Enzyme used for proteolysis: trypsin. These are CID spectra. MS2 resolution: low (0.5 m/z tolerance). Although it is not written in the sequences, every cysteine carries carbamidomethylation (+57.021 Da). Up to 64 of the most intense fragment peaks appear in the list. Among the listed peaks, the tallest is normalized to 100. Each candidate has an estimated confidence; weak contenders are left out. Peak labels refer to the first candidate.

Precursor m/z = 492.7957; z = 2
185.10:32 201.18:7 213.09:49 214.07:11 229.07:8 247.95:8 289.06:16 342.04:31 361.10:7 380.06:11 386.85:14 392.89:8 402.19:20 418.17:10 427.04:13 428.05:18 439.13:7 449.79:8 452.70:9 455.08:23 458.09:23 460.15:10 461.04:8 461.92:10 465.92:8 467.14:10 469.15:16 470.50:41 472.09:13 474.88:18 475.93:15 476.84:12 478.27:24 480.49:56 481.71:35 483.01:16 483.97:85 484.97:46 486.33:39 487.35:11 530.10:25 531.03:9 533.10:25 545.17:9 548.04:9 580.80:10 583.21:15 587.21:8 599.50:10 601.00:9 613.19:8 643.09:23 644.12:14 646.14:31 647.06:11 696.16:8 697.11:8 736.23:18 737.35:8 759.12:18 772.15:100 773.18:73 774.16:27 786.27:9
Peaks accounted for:
- a2, 185.10
- b2, 213.09
- y2, 289.06
- b3, 342.04
- y3, 402.19
- b4, 455.08
- p-H2O 2+, 483.97
- y4, 530.10
- y4 isotope, 531.03
- b5, 583.21
- y5, 643.09
- b6, 696.16
- y6, 772.15
Hits:
  IVELQLNR (30%)
  IVEIQLNR (30%)
  LVELQLNR (30%)